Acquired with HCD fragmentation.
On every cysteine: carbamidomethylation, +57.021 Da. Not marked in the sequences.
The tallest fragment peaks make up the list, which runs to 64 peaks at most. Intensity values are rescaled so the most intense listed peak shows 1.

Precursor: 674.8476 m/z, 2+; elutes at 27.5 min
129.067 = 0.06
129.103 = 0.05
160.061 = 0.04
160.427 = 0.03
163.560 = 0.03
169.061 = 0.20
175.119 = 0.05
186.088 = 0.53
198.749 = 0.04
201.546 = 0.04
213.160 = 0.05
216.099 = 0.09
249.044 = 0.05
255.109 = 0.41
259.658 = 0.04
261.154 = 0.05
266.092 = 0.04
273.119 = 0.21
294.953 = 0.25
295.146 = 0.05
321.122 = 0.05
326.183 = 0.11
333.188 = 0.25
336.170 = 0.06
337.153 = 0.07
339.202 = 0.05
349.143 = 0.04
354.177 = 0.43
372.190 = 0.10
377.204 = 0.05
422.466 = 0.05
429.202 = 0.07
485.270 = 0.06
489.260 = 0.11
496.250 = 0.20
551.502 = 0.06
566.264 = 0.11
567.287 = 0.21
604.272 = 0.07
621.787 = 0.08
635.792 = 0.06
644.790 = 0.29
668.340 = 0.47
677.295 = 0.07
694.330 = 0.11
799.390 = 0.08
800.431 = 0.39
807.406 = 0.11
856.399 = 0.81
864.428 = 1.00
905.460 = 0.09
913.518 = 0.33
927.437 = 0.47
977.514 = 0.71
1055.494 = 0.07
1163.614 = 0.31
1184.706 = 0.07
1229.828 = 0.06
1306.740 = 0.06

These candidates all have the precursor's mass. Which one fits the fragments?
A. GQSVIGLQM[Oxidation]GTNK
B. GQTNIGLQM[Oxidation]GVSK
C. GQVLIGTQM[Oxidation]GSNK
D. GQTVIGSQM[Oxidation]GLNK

Selected: A, GQSVIGLQM[Oxidation]GTNK.

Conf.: confident, 99%
Peak labels: 129.103: y1-H2O | 169.061: b2-NH3 | 186.088: b2 | 213.160: int VI | 216.099: int QS | 255.109: b3-H2O | 261.154: y2 | 273.119: b3 | 354.177: b4-H2O | 372.190: b4 | 485.270: b5 | 489.260: y9^2+ | 566.264: y5 | 677.295: y6-NH3 | 694.330: y6 | 800.431: y8-CH4SO | 807.406: y7 | 864.428: y8 | 913.518: y9-CH4SO | 977.514: y9 | 1163.614: y11